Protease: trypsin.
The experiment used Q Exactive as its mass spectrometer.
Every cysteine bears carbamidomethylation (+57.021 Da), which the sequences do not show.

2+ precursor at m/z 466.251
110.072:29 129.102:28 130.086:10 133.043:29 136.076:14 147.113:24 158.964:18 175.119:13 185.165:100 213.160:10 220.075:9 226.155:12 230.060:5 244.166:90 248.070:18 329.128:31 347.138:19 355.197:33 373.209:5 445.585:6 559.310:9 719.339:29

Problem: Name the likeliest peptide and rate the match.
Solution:
1. VICSVEPK 99%

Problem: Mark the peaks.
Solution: 129.102 y1-H2O, 130.086 y1-NH3, 133.043 imm C(cam), 147.113 y1, 185.165 a2, 213.160 b2, 220.075 int(CS-CO), 226.155 y2-H2O, 230.060 int(CS-H2O), 244.166 y2, 248.070 int(CS), 329.128 int(CSV-H2O), 347.138 int(CSV), 355.197 y3-H2O, 373.209 y3, 559.310 y5, 719.339 y6